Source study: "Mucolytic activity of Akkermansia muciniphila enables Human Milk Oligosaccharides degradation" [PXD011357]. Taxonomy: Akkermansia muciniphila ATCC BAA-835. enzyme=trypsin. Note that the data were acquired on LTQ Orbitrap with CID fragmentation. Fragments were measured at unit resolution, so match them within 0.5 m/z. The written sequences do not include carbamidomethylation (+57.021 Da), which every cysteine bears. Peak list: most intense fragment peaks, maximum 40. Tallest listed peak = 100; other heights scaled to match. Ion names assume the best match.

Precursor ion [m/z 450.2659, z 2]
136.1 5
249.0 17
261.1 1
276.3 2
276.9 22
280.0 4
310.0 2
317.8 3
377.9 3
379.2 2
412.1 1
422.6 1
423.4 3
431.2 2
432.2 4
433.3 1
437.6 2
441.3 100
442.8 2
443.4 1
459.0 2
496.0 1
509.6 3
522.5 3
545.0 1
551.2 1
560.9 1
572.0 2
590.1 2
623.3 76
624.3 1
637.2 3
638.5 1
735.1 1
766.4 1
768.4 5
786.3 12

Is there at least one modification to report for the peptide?
Negative.

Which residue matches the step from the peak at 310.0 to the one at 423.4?
Observed difference: 113.4. Matching residue: leucine or isoleucine (L/I). Residue mass: 113.1.

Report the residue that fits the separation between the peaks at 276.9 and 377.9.
The separation is 101.0, consistent with threonine (T) at residue mass 101.0.

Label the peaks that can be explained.
310.0 is y(2) +YK; 423.4 is y(3) +L; 623.3 is y(5) +TV; 786.3 is y(6) +Y; 276.9 is b(2) +LY; 377.9 is b(3) +T; 768.4 is y(6)-H2O; 249.0 is a(2); 441.3 is prec-H2O^2; 136.1 is Y immonium; 624.3 is y(5) M+1

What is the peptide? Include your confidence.
1) LYTVLYK - secure

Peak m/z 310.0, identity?
At m/z 310.0 the ion is y(2), which denotes the last 2 residues (YK), charge 1+.

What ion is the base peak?
It is prec-H2O^2 at m/z 441.3: the whole peptide after loss of water.